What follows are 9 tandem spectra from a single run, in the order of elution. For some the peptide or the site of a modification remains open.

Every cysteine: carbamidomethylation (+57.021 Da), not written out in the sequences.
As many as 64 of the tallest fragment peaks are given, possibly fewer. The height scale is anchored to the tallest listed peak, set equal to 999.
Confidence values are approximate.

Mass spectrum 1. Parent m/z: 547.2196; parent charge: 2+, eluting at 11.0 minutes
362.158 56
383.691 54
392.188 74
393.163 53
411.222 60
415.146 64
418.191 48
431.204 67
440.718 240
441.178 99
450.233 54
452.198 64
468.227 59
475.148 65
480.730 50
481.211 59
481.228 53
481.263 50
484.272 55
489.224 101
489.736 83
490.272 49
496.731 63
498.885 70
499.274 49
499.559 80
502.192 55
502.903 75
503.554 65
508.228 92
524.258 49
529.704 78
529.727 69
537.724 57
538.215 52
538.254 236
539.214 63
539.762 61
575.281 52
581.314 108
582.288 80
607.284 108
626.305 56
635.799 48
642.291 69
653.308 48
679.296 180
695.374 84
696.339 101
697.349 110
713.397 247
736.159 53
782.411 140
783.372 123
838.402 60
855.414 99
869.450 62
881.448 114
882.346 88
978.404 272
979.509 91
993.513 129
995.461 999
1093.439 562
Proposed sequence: DPSDLSHS(ph)R (low, 50%); else DPSDLS(ph)HSR (low, 45%)
Positional isomers that this scan does not fully resolve.
Annotation (first sequence):
- y7-H3PO4 2+, 392.188
- b4, 415.146
- y8-H3PO4 2+, 440.718
- y7 2+, 441.178
- y4-H3PO4, 468.227
- prec-H2O 2+, 538.215
- y5-H3PO4, 581.314
- y5, 679.296
- y6-H3PO4, 696.339
- y7-H3PO4, 783.372
- y8, 978.404

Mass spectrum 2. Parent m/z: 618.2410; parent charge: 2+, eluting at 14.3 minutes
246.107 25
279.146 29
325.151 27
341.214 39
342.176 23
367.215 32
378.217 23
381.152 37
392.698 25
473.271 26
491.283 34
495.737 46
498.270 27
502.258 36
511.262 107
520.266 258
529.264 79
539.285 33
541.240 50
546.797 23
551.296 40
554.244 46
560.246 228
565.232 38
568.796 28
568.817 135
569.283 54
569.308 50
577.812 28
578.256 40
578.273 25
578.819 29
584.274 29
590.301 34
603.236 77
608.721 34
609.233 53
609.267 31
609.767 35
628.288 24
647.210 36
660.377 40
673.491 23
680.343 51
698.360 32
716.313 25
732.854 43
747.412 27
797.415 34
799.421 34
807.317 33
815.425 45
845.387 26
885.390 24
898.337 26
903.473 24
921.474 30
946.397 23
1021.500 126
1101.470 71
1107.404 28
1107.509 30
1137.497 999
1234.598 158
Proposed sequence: HS(ph)SSVSLSS(ph)GK (very low, 15%); else HS(ph)SSVS(ph)LSSGK (very low, 15%); else HS(ph)SSVSLS(ph)SGK (very low, 10%); else HSSS(ph)VSLSS(ph)GK (very low, 10%); else other (low, 50%)
Positional isomers that this scan does not fully resolve.
Annotation (first sequence):
- b4-H3PO4, 381.152
- y5-H3PO4, 473.271
- prec-H2O 2+, 609.233
- b6-H2O, 647.210
- b7-H3PO4, 680.343

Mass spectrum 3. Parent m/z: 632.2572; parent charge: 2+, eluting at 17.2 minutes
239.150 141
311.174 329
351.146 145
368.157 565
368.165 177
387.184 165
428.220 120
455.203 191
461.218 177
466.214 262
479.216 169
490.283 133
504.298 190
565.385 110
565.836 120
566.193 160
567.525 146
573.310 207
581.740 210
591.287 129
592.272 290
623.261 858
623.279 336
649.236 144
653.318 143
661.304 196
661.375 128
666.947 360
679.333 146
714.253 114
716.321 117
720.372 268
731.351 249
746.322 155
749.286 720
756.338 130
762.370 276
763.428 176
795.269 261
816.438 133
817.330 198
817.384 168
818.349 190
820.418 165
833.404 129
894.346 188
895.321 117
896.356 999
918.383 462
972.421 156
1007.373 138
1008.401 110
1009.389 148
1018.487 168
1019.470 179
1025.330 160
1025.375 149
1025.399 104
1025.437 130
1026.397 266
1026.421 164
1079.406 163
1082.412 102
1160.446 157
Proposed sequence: THEFTEY(ph)TR (high, 95%)
Annotation:
- b3, 368.157
- y5, 749.286
- y6, 896.356
- y7, 1025.399

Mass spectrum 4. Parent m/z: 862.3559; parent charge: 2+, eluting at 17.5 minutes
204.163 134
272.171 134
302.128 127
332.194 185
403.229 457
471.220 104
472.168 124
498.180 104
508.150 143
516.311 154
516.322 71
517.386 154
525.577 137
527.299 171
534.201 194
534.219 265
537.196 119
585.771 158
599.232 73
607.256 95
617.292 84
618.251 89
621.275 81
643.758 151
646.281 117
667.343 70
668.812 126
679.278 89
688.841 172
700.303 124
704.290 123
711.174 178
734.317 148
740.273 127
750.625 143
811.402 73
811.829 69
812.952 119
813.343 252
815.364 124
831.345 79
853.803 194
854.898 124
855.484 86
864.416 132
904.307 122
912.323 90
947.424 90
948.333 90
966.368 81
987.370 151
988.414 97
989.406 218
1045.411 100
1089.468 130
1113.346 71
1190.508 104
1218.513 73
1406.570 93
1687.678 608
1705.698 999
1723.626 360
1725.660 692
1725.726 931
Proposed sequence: TTDDTTTDNY(ph)IAQGK (high, 90%)
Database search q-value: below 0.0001
Annotation:
- y3, 332.194
- y4, 403.229
- y5, 516.311
- b5, 534.201
- y11 2+, 646.281
- y14 2+, 811.829
- b9-NH3, 948.333
- y8, 988.414
- y9, 1089.468
- y10, 1190.508
- y12, 1406.570

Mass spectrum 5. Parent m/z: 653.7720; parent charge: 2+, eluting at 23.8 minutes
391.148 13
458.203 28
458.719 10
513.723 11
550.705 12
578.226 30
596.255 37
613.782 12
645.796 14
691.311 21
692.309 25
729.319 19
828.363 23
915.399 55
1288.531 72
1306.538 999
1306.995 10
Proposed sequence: DFESHITSY(ph)K (high, 85%); else DFESHITS(ph)YK (very low, 5%)
Positional isomers that this scan does not fully resolve.
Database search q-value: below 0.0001
Annotation (first sequence):
- y7 2+, 458.203
- y8-H2O 2+, 513.723
- y4, 578.226
- y9 2+, 596.255
- y5, 691.311
- b6, 729.319
- y6, 828.363
- y7, 915.399
- prec, 1306.538

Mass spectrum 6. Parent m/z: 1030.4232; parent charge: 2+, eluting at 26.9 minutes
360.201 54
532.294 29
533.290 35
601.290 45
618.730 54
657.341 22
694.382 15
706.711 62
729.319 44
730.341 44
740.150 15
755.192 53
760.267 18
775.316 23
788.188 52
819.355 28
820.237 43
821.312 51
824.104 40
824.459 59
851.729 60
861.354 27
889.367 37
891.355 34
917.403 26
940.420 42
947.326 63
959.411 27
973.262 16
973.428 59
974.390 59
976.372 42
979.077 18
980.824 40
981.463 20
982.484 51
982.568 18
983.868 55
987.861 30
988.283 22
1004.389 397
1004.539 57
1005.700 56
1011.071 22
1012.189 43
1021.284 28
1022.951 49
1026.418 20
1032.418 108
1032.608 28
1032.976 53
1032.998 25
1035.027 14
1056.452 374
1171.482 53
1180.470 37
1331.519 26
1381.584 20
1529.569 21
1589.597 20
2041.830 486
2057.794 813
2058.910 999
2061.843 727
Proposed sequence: IDLEEECDPPSY(ph)TAGQR (moderate, 80%); else IDLEEECDPPSYT(ph)AGQR (very low, 10%)
Positional isomers that this scan does not fully resolve.
Annotation (first sequence):
- y3, 360.201
- y5, 532.294
- y6, 775.316
- b7, 889.367
- y8, 959.411
- b8, 1004.389
- y9, 1056.452
- y10, 1171.482
- b10-H2O, 1180.470
- y11, 1331.519
- y13, 1589.597

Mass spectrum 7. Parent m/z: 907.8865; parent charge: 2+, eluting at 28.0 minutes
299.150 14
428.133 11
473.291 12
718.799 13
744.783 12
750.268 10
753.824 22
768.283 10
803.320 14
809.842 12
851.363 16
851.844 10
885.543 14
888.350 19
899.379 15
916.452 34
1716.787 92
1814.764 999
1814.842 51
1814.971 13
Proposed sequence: LPSS(ph)SSEMGSQDGSPLR (very low, 15%); else LPSSS(ph)SEMGSQDGSPLR (very low, 15%); else LPS(ph)SSSEMGSQDGSPLR (very low, 15%); else LPSSSS(ph)EMGSQDGSPLR (very low, 10%); else other (low, 45%)
Positional isomers that this scan does not fully resolve.
Annotation (first sequence):
- b7-H2O, 750.268
- y15-H3PO4 2+, 753.824
- b7, 768.283
- prec-NH3 2+, 899.379
- y9, 916.452
- prec, 1814.764

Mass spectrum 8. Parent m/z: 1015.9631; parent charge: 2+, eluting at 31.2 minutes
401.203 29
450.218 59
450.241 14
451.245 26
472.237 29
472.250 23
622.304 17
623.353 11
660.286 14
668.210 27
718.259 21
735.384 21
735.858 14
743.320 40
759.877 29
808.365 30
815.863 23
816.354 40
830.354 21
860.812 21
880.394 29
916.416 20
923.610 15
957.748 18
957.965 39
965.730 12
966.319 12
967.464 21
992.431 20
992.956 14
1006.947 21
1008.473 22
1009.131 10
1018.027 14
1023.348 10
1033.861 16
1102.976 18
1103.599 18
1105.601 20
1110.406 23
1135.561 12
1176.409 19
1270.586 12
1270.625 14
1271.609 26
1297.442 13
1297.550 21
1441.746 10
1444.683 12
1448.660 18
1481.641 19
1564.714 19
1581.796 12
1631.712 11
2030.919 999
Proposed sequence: VTAEADSSS(ph)PTGILATSESK (moderate, 80%); else other (very low, 20%)
Annotation:
- b4, 401.203
- y4, 450.218
- b5, 472.237
- y6, 622.304
- y7, 735.384
- b8-H2O, 743.320
- y16 2+, 815.863
- b9-H3PO4, 830.354
- y17 2+, 880.394
- prec-H2O 2+, 1006.947
- y11, 1103.599
- y12, 1270.586
- y14, 1444.683
- prec, 2030.919

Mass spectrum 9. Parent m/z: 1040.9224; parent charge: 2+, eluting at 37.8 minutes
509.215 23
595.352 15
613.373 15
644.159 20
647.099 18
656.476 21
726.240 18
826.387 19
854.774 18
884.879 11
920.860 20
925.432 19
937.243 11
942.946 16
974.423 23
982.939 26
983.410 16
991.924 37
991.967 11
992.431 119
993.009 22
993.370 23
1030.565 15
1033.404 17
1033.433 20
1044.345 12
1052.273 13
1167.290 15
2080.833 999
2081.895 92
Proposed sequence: S(ph)QSSHSY(ph)DDSTLPLIDR (very low, 25%); else SQSS(ph)HSY(ph)DDSTLPLIDR (very low, 20%); else SQS(ph)SHSY(ph)DDSTLPLIDR (very low, 15%); else SQSSHS(ph)Y(ph)DDSTLPLIDR (very low, 10%); else other (very low, 30%)
Positional isomers that this scan does not fully resolve.
Annotation (first sequence):
- b5-H3PO4, 509.215
- y5-H2O, 595.352
- y5, 613.373
- y15-NH3 2+, 884.879
- b7, 937.243
- prec-H3PO4 2+, 991.924
- b8, 1052.273
- b9, 1167.290
- prec, 2080.833

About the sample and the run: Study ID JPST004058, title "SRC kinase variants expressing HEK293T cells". The sample originates from Homo sapiens. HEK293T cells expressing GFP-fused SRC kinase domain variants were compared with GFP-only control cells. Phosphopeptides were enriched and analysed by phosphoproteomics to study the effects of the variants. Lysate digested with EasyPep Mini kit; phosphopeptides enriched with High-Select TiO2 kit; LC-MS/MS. Recorded for this sample: strain: HEK293T; material: cell lysate; extract: TiO2 phosphopeptide enrichment. For digestion, trypsin was used.